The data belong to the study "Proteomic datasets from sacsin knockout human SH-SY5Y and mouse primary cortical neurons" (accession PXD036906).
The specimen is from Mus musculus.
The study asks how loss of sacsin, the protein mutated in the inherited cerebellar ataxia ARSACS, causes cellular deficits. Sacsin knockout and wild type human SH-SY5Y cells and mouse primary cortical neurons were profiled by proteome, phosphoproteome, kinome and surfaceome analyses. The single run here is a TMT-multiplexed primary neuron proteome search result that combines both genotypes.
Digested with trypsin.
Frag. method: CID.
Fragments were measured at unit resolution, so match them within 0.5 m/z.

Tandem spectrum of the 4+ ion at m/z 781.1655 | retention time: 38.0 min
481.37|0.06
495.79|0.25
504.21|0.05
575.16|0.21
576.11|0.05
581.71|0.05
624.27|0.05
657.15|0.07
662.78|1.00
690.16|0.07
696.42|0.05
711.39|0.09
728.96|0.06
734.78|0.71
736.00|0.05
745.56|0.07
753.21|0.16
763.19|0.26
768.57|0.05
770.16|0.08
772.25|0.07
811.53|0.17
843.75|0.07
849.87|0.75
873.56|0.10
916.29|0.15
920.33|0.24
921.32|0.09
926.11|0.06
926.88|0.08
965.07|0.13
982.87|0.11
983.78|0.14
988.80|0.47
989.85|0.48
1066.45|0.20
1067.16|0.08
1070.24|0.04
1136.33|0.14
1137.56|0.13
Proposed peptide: [TMT6plex]-DSNSK[TMT6plex]PPSNK[TMT6plex]QDTDTEDAQK[TMT6plex]
Confidence: secure, 99%
Precursor mass error: -0.6 ppm
Explained intensity: 60%
From protein: Neurabin-1 (Ppp1r9a, H3BJD6)
Position in protein: 254-273
Protein's organism: Mus musculus
Neutral mass: 3120.633 Da
Order taken from the database: D1-K5, P6-S8, N9-D12, T13-D14, T15-E16
Assigned peaks:
  495.79 b5^2
  504.21 y2
  575.16 y3
  576.11 y3 iso1
  662.78 b12^3
  711.39 y15^3
  734.78 b14^3
  811.53 b16^3
  849.87 b17^3
  873.56 b18^3
  916.29 b19^3
  920.33 y6
  921.32 y6 iso1
  926.11 y12^2
  1066.45 y15^2
  1136.33 y8